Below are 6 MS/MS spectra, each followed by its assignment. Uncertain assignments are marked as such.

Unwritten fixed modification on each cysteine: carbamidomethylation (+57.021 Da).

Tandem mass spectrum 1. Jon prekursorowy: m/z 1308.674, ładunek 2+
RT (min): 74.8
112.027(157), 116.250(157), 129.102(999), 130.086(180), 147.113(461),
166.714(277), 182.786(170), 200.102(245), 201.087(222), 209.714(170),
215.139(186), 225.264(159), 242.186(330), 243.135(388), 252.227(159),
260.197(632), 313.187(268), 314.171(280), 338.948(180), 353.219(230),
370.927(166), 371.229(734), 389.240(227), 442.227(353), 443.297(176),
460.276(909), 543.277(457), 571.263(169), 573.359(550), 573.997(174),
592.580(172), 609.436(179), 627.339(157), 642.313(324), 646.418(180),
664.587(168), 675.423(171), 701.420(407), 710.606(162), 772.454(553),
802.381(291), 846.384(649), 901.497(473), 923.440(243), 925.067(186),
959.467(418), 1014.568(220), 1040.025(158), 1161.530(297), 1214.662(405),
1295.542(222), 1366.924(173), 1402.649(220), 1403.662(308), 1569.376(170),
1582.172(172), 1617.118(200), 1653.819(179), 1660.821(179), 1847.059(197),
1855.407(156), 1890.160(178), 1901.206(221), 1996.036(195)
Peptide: KLEGDSTDLSDQIAELQ(+0.98)AQIAELK - 99%
Monoisotopic mass: 2615.3178 Da; Share of listed intensity explained: 59%
Peak labels: 147.113 y1 +K, 260.197 y2 +L, 389.240 y3 +E, 460.276 y4 +A, 573.359 y5 +I, 701.420 y6 +Q, 772.454 y7 +A, 901.497 y8 +Q(+0.98), 1214.662 y11 +AEL, 242.186 b2 +KL, 371.229 b3 +E, 543.277 b5 +GD, 846.384 b8 +STD, 959.467 b9 +L, 1161.530 b11 +SD, 129.102 y1-H2O, 130.086 y1-NH3, 353.219 b3-H2O, 200.102 internal-AQ, 201.087 internal-AE, 215.139 internal-LE-CO, 243.135 internal-LE, 313.187 internal-QIA, 314.171 internal-IAE, 442.227 internal-QIAE

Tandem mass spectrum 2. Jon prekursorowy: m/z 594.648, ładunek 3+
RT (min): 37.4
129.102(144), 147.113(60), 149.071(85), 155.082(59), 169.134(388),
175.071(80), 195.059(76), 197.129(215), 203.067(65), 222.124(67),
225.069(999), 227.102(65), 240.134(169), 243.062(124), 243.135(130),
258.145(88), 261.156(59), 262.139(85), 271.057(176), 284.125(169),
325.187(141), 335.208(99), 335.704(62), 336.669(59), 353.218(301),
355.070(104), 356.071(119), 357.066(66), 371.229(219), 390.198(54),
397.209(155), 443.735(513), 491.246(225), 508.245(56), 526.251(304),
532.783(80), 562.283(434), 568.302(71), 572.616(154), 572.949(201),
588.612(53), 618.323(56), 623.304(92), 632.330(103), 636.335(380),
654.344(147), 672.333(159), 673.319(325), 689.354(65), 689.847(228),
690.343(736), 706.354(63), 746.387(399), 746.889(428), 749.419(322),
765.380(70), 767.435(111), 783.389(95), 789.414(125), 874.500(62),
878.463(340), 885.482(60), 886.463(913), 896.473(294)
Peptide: EKLPGELEPVQATQN(+0.98)K - 65%; else EKLPGELEPVQATQ(+0.98)NK - 35%
Too few site-determining ions to place the modification firmly.
Peak labels, taking the likeliest candidate: 147.113 y1 +K, 262.139 y2 +N(+0.98), 390.198 y3 +Q, 491.246 y4 +T, 562.283 y5 +A, 690.343 y6 +Q, 789.414 y7 +V, 886.463 y8 +P, 443.735 y8++, 706.354 y13++, 258.145 b2 +EK, 371.229 b3 +L, 654.344 b6 +PGE, 767.435 b7 +L, 896.473 b8 +E, 129.102 y1-H2O, 672.333 y6-H2O, 673.319 y6-NH3, 336.669 y6-H2O++, 240.134 b2-H2O, 353.218 b3-H2O, 636.335 b6-H2O, 749.419 b7-H2O, 878.463 b8-H2O, 155.082 internal-PG, 169.134 internal-PV-CO, 197.129 internal-PV, 227.102 internal-EP, 243.135 internal-EL, 284.125 internal-PGE, 325.187 internal-PVQ, 397.209 internal-LPGE, 526.251 internal-PGELE, 623.304 internal-PGELEP

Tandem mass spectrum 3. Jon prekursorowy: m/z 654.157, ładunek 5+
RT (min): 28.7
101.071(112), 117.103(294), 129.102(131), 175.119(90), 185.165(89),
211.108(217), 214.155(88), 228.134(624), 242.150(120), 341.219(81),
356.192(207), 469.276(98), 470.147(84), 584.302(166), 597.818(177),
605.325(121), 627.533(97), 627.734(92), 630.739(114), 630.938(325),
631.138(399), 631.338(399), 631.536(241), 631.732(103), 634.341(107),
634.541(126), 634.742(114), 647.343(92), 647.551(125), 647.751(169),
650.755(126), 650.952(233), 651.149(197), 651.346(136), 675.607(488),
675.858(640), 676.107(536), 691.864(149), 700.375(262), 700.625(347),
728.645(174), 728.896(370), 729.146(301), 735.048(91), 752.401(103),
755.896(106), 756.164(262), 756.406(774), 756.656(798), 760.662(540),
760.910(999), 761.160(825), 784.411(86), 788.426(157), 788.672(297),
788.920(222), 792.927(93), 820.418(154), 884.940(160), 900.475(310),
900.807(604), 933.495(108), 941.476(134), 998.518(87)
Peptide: VQQLVPKRDHALLEEQSKQQSNEHLRR - 90%
Monoisotopic mass: 3265.7392 Da; Share of listed intensity explained: 27%
Peak labels: 175.119 y1 +R, 584.302 y9++, 691.864 y11++ +SK, 755.896 y12++ +Q, 820.418 y13++ +E, 884.940 y14++ +E, 941.476 y15++ +L, 735.048 y18+++ +HAL, 900.475 y22+++, 933.495 y23+++ +V, 634.341 y26^5 +QQL, 228.134 b2 +VQ, 356.192 b3 +Q, 469.276 b4 +L, 211.108 b2-NH3, 650.755 precursor-NH3^5, 101.071 imm Q, 634.541 y26^5 isotope, 634.742 y26^5 2nd isotope, 650.952 precursor-NH3^5 isotope, 651.149 precursor-NH3^5 2nd isotope, 651.346 precursor-NH3^5 3rd isotope, 900.807 y22+++ isotope

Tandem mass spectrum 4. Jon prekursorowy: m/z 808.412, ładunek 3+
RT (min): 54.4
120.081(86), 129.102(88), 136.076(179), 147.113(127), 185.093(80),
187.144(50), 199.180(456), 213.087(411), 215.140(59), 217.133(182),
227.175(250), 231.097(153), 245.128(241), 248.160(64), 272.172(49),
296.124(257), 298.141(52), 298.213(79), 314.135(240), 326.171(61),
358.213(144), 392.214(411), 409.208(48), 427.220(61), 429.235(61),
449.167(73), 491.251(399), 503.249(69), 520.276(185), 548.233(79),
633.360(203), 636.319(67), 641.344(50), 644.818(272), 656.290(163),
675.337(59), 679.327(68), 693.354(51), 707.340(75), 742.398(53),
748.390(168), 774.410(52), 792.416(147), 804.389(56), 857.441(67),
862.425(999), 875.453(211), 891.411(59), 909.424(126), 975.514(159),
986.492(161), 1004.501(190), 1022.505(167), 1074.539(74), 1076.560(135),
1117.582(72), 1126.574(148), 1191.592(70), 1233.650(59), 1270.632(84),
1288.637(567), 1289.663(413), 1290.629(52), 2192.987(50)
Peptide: LISDYTVTEIPDTINDLQGSTK - 99%
Monoisotopic mass: 2422.2115 Da; Share of listed intensity explained: 71%
Peak labels: 147.113 y1 +K, 248.160 y2 +T, 392.214 y4 +GS, 520.276 y5 +Q, 633.360 y6 +L, 748.390 y7 +D, 862.425 y8 +N, 975.514 y9 +I, 1076.560 y10 +T, 1191.592 y11 +D, 1288.637 y12 +P, 644.818 y12++, 227.175 b2 +LI, 429.235 b4 +SD, 693.354 b6 +YT, 792.416 b7 +V, 1022.505 b9 +TE, 129.102 y1-H2O, 503.249 y5-NH3, 1270.632 y12-H2O, 636.319 y12-NH3++, 857.441 y16-NH3++, 675.337 b6-H2O, 774.410 b7-H2O, 875.453 b8-H2O, 1004.501 b9-H2O, 1117.582 b10-H2O, 199.180 a2, 185.093 internal-PD-CO, 187.144 internal-TI-CO, 213.087 internal-PD, 215.140 internal-TI, 231.097 internal-TE, 296.124 internal-PDT-H2O, 314.135 internal-PDT, 326.171 internal-IPD, 427.220 internal-IPDT, 656.290 internal-PDTIND, 136.076 imm Y

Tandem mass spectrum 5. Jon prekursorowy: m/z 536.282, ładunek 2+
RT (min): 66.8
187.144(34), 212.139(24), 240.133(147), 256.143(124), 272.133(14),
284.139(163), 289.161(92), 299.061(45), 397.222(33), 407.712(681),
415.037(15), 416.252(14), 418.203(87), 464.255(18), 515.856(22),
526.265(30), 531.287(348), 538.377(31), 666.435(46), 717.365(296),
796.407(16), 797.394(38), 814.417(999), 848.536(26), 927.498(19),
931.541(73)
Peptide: (+43.01)-TIPWLENR - 99%
Monoisotopic mass: 1070.5509 Da; Share of listed intensity explained: 90%
Peak labels: 289.161 y2 +NR, 418.203 y3 +E, 531.287 y4 +L, 717.365 y5 +W, 814.417 y6 +P, 407.712 y6++, 927.498 y7 +I, 464.255 y7++, 272.133 y2-NH3, 796.407 y6-H2O, 797.394 y6-NH3, 240.133 b2-H2O, 256.143 internal-PW-CO, 284.139 internal-PW, 397.222 internal-IPW, 526.265 internal-PWLE

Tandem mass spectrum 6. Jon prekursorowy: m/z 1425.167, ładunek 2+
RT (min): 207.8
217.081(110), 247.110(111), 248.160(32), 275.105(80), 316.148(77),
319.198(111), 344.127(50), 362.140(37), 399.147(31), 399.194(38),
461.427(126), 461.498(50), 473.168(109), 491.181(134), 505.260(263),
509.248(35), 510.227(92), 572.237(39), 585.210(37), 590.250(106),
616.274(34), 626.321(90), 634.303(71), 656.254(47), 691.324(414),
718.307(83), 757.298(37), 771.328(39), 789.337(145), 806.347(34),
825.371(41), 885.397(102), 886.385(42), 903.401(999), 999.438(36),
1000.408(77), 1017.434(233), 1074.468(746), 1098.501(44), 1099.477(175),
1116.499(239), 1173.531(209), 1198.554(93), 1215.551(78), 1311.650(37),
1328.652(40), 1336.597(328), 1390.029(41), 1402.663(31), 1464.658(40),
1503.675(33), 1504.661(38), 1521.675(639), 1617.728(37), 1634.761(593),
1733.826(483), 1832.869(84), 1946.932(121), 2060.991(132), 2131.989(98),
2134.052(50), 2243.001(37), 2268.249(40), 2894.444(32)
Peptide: CISEVQ(+0.98)ANNVVLGQYVGNPDGEGEATK - 99%
Monoisotopic mass: 2848.3185 Da; Share of listed intensity explained: 82%
Peak labels: 248.160 y2 +TK, 319.198 y3 +A, 505.260 y5 +GE, 634.303 y6 +E, 691.324 y7 +G, 806.347 y8 +D, 1074.468 y11 +GNP, 1173.531 y12 +V, 1336.597 y13 +Y, 1464.658 y14 +Q, 1521.675 y15 +G, 1634.761 y16 +L, 1733.826 y17 +V, 2060.991 y20 +NNV, 2131.989 y21 +A, 718.307 b6, 789.337 b7 +A, 903.401 b8 +N, 1017.434 b9 +N, 1116.499 b10 +V, 1215.551 b11 +V, 1328.652 b12 +L, 1832.869 b17, 1946.932 b18 +N, 885.397 y9-H2O, 886.385 y9-NH3, 1503.675 y15-H2O, 1504.661 y15-NH3, 1617.728 y16-NH3, 771.328 b7-H2O, 1000.408 b9-NH3, 1098.501 b10-H2O, 1099.477 b10-NH3, 1198.554 b11-NH3, 217.081 internal-SE, 316.148 internal-SEV, 399.147 internal-PDGE, 585.210 internal-PDGEGE

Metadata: This sample is of Homo sapiens origin. The enzyme used for digestion was trypsin. Fragmentation type: HCD.